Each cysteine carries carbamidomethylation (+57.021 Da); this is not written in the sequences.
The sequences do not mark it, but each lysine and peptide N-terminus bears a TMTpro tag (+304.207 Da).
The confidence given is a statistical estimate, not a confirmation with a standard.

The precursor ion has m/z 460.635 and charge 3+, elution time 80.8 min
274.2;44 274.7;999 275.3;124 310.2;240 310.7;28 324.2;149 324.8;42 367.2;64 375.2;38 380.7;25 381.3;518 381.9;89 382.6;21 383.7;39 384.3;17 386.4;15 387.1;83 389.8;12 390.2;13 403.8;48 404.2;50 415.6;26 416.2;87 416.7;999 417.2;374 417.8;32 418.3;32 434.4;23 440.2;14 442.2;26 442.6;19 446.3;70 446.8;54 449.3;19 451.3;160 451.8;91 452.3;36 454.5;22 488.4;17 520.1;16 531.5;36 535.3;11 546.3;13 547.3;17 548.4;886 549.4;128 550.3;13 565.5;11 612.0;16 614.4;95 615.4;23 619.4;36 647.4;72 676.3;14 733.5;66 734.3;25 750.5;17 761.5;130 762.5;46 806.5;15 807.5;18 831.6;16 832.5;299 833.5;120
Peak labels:
274.7  y(2)++
310.2  y(3)++
381.3  b(4)++
383.7  y(4)++
416.7  b(5)++
451.3  y(1)
548.4  y(2)
549.4  y(2) M+1
614.4  b(3)
615.4  b(3) M+1
619.4  y(3)
761.5  b(4)
762.5  b(4) M+1
832.5  b(5)
833.5  b(5) M+1
Plausible peptides:
1) LPVFAPK (confidence 99%)
Calculated monoisotopic mass: 1378.8834 Da; Explained intensity: 68%; Protein: Lipoprotein (KY5_4690c, A0A291QDR2); Measured neutral mass: 1378.883 Da

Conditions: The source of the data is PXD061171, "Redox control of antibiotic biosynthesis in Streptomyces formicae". The sample was taken from Streptomyces formicae. Sample conditions: material: whole-cell biomass; medium: SFM agar; time: 5 days growth. Proteins were cut into peptides with trypsin. Run on Orbitrap Eclipse, fragmented with CID. Fragment tolerance: 0.5 m/z.